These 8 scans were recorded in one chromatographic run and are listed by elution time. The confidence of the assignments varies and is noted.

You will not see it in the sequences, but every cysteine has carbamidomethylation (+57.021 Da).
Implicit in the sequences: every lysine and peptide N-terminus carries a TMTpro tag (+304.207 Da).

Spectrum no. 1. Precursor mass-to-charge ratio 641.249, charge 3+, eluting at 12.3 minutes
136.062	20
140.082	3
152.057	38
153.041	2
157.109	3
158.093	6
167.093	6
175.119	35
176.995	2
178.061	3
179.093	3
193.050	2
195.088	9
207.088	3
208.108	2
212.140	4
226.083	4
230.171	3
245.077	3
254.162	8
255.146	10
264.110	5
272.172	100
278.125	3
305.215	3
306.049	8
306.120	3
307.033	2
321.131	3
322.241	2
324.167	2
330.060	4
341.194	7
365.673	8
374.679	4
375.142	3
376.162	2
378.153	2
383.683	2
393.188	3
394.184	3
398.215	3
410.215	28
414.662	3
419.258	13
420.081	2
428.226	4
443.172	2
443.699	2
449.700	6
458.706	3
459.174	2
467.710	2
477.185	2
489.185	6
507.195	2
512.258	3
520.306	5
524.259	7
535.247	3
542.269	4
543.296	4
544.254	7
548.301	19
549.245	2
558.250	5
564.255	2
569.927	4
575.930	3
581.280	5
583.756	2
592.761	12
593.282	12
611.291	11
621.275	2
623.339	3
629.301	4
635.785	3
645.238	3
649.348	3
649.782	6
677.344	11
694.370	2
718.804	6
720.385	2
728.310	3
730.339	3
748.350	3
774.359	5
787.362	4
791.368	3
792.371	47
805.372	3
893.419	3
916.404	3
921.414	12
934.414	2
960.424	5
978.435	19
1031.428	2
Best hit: NEEDEGHS(+79.97)NSS(+79.97)PR
Conf.: 0.98
Fragment matches: 157.109 is y(1)-H2O | 158.093 is y(1)-NH3 | 167.093 is internal-GH-CO | 175.119 is y(1) | 195.088 is internal-GH | 245.077 is internal-ED | 254.162 is y(2)-H2O | 255.146 is y(2)-NH3 | 272.172 is y(2) | 305.215 is tag ion | 341.194 is y(3)-H3PO4 | 419.258 is b(1) | 428.226 is y(4)-H3PO4 | 520.306 is a(2) | 542.269 is y(5)-H3PO4 | 548.301 is b(2) | 549.245 is b(7)-H2O 2+ | 558.250 is b(7) 2+ | 592.761 is b(8)-H3PO4 2+ | 649.348 is a(3) | 649.782 is b(9)-H3PO4 2+ | 677.344 is b(3) | 774.359 is b(4)-H2O | 792.371 is b(4) | 893.419 is a(5) | 921.414 is b(5) | 960.424 is b(6)-H2O | 978.435 is b(6)

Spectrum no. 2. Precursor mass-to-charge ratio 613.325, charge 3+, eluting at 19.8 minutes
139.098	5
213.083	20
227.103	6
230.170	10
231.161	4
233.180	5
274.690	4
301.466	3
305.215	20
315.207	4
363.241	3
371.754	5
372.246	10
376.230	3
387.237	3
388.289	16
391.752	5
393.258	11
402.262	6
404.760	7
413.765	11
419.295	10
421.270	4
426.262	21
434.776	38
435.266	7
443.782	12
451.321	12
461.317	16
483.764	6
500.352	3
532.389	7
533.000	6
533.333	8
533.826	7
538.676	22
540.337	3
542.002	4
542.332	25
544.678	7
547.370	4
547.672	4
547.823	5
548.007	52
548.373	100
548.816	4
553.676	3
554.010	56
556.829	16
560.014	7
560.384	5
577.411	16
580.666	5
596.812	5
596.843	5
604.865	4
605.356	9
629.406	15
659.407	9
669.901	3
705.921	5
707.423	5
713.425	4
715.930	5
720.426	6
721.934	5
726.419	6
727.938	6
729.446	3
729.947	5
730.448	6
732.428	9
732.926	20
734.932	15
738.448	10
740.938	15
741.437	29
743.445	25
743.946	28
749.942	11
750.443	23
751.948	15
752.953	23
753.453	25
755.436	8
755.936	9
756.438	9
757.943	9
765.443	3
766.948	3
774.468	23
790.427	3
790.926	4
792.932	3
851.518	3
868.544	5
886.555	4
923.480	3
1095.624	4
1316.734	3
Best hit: RVS(+79.97)RT(+79.97)PEPK
Conf.: 0.99
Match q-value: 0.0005
Fragment matches: 231.161 is b(1) 2+ | 274.690 is y(2) 2+ | 305.215 is tag ion | 315.207 is b(3)-H3PO4 2+ | 393.258 is b(4)-H3PO4 2+ | 451.321 is y(1) | 461.317 is b(1) | 483.764 is b(5)-H3PO4 2+ | 532.389 is a(2) | 548.373 is y(2) | 560.384 is b(2) | 580.666 is precursor-H3PO4 3+ | 596.812 is b(7)-H3PO4 2+ | 629.406 is b(3)-H3PO4 | 659.407 is y(3)-H2O | 774.468 is y(4)

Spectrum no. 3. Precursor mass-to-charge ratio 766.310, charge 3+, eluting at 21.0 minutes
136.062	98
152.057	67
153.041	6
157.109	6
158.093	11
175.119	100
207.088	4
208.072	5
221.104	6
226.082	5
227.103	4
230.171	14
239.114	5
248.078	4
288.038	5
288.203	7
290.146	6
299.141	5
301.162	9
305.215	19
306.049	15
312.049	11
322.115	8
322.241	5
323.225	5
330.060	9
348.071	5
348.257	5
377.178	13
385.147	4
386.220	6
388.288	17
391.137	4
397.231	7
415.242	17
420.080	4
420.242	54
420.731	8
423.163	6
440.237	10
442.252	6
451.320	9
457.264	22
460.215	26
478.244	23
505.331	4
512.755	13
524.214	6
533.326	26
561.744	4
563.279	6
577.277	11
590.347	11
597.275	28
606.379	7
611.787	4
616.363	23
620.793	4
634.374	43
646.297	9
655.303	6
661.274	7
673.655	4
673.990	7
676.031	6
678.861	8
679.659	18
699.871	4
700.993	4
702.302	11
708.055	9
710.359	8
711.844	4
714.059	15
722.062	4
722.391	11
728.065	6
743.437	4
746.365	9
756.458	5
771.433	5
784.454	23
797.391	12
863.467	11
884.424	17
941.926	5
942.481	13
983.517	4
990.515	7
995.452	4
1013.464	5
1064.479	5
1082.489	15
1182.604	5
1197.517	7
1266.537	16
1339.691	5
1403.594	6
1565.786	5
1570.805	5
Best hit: DLTHS(+79.97)DS(+79.97)ESSLHM(+15.99)SDR
Conf.: 0.75
Could also be: DLTHS(+79.97)DSESS(+79.97)LHM(+15.99)SDR 0.10; DLTHS(+79.97)DSES(+79.97)SLHM(+15.99)SDR 0.10
Same sequence; the site is what is uncertain.
Fragment matches (top candidate): 157.109 is y(1)-H2O | 158.093 is y(1)-NH3 | 175.119 is y(1) | 290.146 is y(2) | 305.215 is tag ion | 377.178 is y(3) | 386.220 is b(4) 2+ | 420.242 is b(1) | 420.731 is b(5)-H3PO4 2+ | 460.215 is y(4)-CH4SO | 478.244 is b(6)-H3PO4 2+ | 505.331 is a(2) | 524.214 is y(4) | 533.326 is b(2) | 561.744 is b(7)-H3PO4 2+ | 597.275 is y(5)-CH4SO | 606.379 is a(3) | 616.363 is b(3)-H2O | 634.374 is b(3) | 661.274 is y(5) | 710.359 is y(6)-CH4SO | 743.437 is a(4) | 771.433 is b(4) | 797.391 is y(7)-CH4SO | 884.424 is y(8)-CH4SO | 1013.464 is y(9)-CH4SO

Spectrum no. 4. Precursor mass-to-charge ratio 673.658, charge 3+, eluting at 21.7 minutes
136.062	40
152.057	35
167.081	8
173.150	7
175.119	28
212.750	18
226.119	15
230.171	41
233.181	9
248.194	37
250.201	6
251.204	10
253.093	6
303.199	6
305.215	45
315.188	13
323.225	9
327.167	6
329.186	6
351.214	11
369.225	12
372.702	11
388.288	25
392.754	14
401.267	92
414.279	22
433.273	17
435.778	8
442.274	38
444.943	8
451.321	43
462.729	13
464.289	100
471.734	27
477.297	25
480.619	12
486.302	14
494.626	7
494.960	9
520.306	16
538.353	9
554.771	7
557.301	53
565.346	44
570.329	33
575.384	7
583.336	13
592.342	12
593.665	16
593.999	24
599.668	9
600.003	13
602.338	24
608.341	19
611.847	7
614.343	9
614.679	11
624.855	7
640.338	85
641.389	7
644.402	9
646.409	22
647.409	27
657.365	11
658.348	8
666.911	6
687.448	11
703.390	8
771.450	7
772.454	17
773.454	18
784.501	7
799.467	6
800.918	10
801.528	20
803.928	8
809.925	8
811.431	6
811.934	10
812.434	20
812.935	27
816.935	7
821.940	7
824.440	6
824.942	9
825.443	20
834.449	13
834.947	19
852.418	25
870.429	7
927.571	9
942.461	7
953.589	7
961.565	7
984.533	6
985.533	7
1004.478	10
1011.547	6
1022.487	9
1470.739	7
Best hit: HDT(+79.97)PDTS(+79.97)PPRK
Conf.: 0.80
Could also be: HDTPDT(+79.97)S(+79.97)PPRK 0.15
Same sequence; the site is what is uncertain.
Fragment matches (top candidate): 305.215 is tag ion | 351.214 is internal-PPR | 392.754 is y(4)-NH3 2+ | 401.267 is y(4) 2+ | 414.279 is a(1) | 435.778 is y(5)-H3PO4 2+ | 442.274 is b(1) | 451.321 is y(1) | 486.302 is y(6)-H3PO4 2+ | 557.301 is b(2) | 592.342 is y(8)-H3PO4 2+ | 640.338 is b(3)-H3PO4 | 687.448 is y(3)-NH3 | 784.501 is y(4)-NH3 | 801.528 is y(4) | 852.418 is b(5)-H3PO4

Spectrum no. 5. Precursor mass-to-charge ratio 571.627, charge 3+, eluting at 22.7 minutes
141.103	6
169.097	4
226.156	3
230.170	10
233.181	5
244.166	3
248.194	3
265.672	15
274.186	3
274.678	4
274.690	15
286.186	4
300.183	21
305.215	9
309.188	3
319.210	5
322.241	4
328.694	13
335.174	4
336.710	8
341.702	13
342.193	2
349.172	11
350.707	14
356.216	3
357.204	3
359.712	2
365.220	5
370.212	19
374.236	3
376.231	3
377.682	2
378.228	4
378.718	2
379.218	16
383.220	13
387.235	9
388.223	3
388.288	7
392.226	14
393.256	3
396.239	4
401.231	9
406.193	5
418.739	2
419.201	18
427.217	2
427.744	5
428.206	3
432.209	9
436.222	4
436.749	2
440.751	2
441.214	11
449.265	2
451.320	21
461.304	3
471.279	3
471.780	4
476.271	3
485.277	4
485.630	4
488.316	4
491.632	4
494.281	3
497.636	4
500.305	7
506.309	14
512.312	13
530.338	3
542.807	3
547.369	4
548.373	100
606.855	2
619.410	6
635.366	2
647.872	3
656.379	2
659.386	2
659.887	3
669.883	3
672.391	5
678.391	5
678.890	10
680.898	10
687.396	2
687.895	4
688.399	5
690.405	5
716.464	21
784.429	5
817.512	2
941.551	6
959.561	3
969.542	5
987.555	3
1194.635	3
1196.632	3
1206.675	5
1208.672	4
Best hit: S(+79.97)RS(+79.97)TTPAPK
Conf.: 0.50
Could also be: S(+79.97)RSTT(+79.97)PAPK 0.35; S(+79.97)RST(+79.97)TPAPK 0.10
Same sequence; the site is what is uncertain.
Fragment matches (top candidate): 265.672 is b(2)-H3PO4 2+ | 274.690 is y(2) 2+ | 305.215 is tag ion | 349.172 is b(3)-H3PO4 2+ | 451.320 is y(1) | 530.338 is b(2)-H3PO4 | 548.373 is y(2) | 619.410 is y(3) | 716.464 is y(4) | 817.512 is y(5)

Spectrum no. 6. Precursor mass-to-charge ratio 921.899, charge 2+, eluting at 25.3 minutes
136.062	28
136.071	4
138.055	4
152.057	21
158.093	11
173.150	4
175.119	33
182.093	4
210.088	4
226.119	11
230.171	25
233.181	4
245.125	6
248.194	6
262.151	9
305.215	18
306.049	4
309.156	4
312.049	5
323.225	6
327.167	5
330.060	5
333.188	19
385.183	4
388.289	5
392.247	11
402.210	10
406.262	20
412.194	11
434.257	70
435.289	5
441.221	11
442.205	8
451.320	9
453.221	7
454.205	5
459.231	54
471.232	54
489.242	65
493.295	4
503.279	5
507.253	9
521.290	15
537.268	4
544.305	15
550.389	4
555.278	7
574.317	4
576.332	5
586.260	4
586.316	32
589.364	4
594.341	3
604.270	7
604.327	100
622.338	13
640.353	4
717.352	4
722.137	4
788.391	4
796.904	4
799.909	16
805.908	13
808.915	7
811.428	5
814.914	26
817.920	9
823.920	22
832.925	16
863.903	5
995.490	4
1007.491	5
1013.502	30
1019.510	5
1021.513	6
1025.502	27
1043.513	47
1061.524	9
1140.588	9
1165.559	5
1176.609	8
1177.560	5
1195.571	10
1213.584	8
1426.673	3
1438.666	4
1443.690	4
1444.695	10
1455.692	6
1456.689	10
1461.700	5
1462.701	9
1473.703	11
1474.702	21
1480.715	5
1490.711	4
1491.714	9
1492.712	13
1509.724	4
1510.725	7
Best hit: EST(+79.97)PQTLDSS(+79.97)ASR
Conf.: 0.65
Could also be: ESTPQT(+79.97)LDSS(+79.97)ASR 0.25
Same sequence; the site is what is uncertain.
Fragment matches (top candidate): 158.093 is y(1)-NH3 | 175.119 is y(1) | 245.125 is y(2)-NH3 | 262.151 is y(2) | 305.215 is tag ion | 309.156 is internal-PQT-H2O | 327.167 is internal-PQT | 333.188 is y(3) | 402.210 is y(4)-H3PO4 | 406.262 is a(1) | 434.257 is b(1) | 489.242 is y(5)-H3PO4 | 493.295 is a(2) | 503.279 is b(2)-H2O | 521.290 is b(2) | 555.278 is internal-PQTLD | 604.270 is y(6)-H3PO4 | 604.327 is b(3)-H3PO4 | 717.352 is y(7)-H3PO4 | 1043.513 is y(10)-H3PO4

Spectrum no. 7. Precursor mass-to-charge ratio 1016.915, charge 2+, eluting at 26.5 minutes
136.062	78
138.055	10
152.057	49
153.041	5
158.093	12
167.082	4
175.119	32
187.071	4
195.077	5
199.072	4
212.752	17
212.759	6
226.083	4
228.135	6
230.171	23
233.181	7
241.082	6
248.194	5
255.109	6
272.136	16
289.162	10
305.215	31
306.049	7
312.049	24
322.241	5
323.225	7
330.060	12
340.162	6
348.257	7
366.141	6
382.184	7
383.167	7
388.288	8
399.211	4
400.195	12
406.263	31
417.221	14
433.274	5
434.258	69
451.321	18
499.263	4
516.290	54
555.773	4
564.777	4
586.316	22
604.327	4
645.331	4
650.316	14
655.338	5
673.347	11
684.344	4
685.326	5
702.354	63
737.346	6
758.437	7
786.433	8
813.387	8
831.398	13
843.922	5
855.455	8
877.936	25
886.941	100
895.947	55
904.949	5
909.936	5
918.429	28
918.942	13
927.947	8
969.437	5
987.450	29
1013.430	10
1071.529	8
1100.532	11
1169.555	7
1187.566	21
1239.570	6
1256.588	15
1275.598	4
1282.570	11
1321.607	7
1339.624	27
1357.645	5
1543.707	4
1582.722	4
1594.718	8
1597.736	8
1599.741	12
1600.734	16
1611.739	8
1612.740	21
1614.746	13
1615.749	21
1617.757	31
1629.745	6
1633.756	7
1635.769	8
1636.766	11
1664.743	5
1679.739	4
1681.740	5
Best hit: EM(+15.99)S(+79.97)SLS(+79.97)SEGEVQNR
Conf.: 0.90
Fragment matches: 158.093 is y(1)-NH3 | 175.119 is y(1) | 272.136 is y(2)-NH3 | 289.162 is y(2) | 305.215 is tag ion | 399.211 is y(3)-H2O | 400.195 is y(3)-NH3 | 406.263 is a(1) | 417.221 is y(3) | 434.258 is b(1) | 499.263 is y(4)-NH3 | 516.290 is y(4) | 645.331 is y(5) | 650.316 is b(3)-H3PO4 | 684.344 is y(6)-H2O | 685.326 is y(6)-NH3 | 702.354 is y(6) | 737.346 is b(4)-H3PO4 | 813.387 is y(7)-H2O | 831.398 is y(7) | 918.429 is y(8) | 987.450 is y(9)-H3PO4 | 1100.532 is y(10)-H3PO4 | 1187.566 is y(11)-H3PO4

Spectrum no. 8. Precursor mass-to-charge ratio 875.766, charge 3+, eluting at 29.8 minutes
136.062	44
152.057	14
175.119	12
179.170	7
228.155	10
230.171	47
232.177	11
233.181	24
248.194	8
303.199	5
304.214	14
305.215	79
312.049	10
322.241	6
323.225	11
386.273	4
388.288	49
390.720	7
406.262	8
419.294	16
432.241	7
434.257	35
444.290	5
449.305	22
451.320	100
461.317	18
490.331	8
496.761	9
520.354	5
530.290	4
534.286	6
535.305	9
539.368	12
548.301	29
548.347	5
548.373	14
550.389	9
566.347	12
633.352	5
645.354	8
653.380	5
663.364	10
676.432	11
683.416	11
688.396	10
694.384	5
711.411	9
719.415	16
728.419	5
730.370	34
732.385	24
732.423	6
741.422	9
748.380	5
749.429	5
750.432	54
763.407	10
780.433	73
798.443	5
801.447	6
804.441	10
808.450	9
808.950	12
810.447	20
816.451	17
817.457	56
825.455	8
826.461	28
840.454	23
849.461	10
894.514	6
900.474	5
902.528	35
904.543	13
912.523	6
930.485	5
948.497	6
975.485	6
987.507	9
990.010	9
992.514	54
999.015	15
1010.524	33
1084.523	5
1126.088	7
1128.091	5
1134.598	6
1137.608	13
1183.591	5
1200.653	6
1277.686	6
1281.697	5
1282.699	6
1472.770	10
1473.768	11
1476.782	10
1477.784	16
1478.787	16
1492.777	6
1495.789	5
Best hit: RSYS(+79.97)PDGKES(+79.97)PSDK
Conf.: 0.99
Fragment matches: 305.215 is tag ion | 390.720 is b(4)-H3PO4 2+ | 451.320 is y(1) | 461.317 is b(1) | 496.761 is b(6)-H3PO4 2+ | 520.354 is a(2) | 548.347 is b(2) | 566.347 is y(2) | 653.380 is y(3) | 683.416 is a(3) | 694.384 is b(3)-NH3 | 711.411 is b(3) | 719.415 is y(8)-H3PO4 2+ | 732.423 is y(4)-H2O | 741.422 is b(8)-H3PO4 2+ | 750.432 is y(4) | 780.433 is b(4)-H3PO4 | 825.455 is y(10)-H3PO4 2+ | 948.497 is y(6)-H3PO4 | 992.514 is b(6)-H3PO4 | 1478.787 is y(7)

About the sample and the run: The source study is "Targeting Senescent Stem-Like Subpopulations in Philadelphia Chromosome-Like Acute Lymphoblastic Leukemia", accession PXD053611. The sample was sourced from Mus musculus. The study looks for mechanisms of therapeutic escape in CRLF2-rearranged Ph-like acute lymphoblastic leukemia patient-derived xenografts treated in vivo with the JAK inhibitor ruxolitinib. Leukemia cells harvested at five treatment timepoints from two xenograft models were combined in one TMT16 phosphoproteomics pool. The pool was fractionated, and each run is one fraction. enzyme=trypsin. The measurements used Q Exactive HF as the mass spectrometer and HCD for fragmentation.